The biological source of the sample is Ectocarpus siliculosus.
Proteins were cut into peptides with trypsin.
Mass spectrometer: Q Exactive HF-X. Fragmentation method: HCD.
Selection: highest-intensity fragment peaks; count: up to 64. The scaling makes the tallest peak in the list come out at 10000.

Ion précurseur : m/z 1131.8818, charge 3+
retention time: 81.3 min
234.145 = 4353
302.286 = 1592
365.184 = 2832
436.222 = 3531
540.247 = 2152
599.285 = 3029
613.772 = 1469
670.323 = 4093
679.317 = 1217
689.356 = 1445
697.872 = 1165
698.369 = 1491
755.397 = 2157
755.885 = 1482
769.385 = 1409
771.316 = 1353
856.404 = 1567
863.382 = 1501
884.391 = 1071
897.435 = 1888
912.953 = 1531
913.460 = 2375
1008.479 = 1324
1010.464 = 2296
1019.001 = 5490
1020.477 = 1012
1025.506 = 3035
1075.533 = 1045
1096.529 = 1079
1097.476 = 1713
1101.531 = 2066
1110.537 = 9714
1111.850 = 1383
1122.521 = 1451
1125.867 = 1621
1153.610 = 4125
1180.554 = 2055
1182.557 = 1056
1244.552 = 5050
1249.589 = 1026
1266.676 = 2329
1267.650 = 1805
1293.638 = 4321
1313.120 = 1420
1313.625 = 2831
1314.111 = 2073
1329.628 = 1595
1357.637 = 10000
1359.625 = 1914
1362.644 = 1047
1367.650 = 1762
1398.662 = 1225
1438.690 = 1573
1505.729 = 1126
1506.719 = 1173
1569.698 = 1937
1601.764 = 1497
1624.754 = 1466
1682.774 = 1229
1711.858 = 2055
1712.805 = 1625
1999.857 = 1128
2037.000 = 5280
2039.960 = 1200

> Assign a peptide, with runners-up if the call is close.
M[Oxidation]R[Methyl]VTQGC[Carbamidomethyl]FSFLPDLSDDQIKQQVAYAMSK
Conf.: high
Alternatives: none

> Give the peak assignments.
234.145 (y2), 365.184 (y3), 436.222 (y4), 599.285 (y5), 670.323 (y6), 769.385 (y7), 897.435 (y8), 1025.506 (y9), 1153.610 (y10), 1266.676 (y11), 697.872 (y12^2), 755.397 (y13^2), 1711.858 (y15), 856.404 (y15^2), 912.953 (y16^2), 2037.000 (y18), 1019.001 (y18^2), 1075.533 (y19^2), 1438.690 (y25^2), 863.382 (b7), 1010.464 (b8), 1097.476 (b9), 1244.552 (b10), 1357.637 (b11), 679.317 (b11^2), 1569.698 (b13), 1682.774 (b14), 1999.857 (b17), 1313.120 (b22^2), 1362.644 (b23^2), 1008.479 (y9-NH3), 689.356 (y12-NH3^2), 540.247 (b9-H2O^2), 1180.554 (b10-CH4SO), 613.772 (b10-H2O^2), 1293.638 (b11-CH4SO), 1506.719 (b26-NH3^2), 1110.537 (precursor-CH4SO^3), 1125.867 (precursor-H2O^3), 698.369 (y12^2+i), 913.460 (y16^2+i), 1313.625 (b22^2+i)

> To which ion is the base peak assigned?
At m/z 1357.637: b11, corresponding to the first 11 residues (MRVTQGCFSFL), charge 1+.

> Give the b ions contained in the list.
b7, b8, b9, b10, b11, b13, b14, b17, b22 and b23.

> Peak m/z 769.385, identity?
What appears at m/z 769.385 is y7, namely the last 7 residues (VAYAMSK), charge 1+.